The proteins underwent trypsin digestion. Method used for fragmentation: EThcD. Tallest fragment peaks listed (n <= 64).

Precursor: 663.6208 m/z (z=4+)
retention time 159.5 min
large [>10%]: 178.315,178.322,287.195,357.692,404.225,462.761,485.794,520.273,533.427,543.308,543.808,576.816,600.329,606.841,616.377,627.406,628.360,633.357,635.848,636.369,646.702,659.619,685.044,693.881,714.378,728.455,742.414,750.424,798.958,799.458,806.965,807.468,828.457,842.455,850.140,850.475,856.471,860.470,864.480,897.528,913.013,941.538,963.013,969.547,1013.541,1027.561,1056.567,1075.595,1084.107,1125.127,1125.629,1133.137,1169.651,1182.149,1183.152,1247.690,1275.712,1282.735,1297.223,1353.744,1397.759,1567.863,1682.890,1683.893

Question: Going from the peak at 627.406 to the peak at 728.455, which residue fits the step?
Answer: gap=101.049; residue=threonine (T); residue mass=101.048

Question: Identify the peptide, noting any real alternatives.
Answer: SKGNVLDPLDIIDGIDLETLVQKR (prob. 99%)

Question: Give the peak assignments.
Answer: y11^2 = 636.369; y12^2 = 693.881; y13^2 = 750.424; y14^2 = 806.965; y15^2 = 864.480; y17^2 = 969.547; y17^3 = 646.702; y18^3 = 685.044; y20^2 = 1133.137; z2 = 287.195; z5 = 627.406; z6 = 728.455; z8^2 = 485.794; z9^2 = 543.308; z11^2 = 628.360; z13^2 = 742.414; z14^2 = 798.958; z15^2 = 856.471; z16^2 = 913.013; z19^2 = 1075.595; z20^2 = 1125.127; z21^2 = 1182.149; z23^3 = 850.140; b7 = 714.378; b7^2 = 357.692; b9^2 = 462.761; b10^2 = 520.273; b11^2 = 576.816; b12^2 = 633.357; c4 = 404.225; c6 = 616.377; c8 = 828.457; c9 = 941.538; c10 = 1056.567; c11 = 1169.651; c12 = 1282.735; c13 = 1397.759; c15 = 1567.863; c16 = 1682.890; c18^2 = 963.013; c19^2 = 1013.541; c23^2 = 1247.690; z9^2 13C = 543.808; z14^2 13C = 799.458; y14^2 13C = 807.468; z23^3 13C = 850.475; z20^2 13C = 1125.629; c16 13C = 1683.893

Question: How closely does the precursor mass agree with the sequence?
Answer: Using the theoretical m/z of 663.6208, one obtains an error of 0.0 ppm.

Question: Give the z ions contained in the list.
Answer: z2, z5, z6, z8, z9, z11, z13, z14, z15, z16, z19, z20, z21 and z23.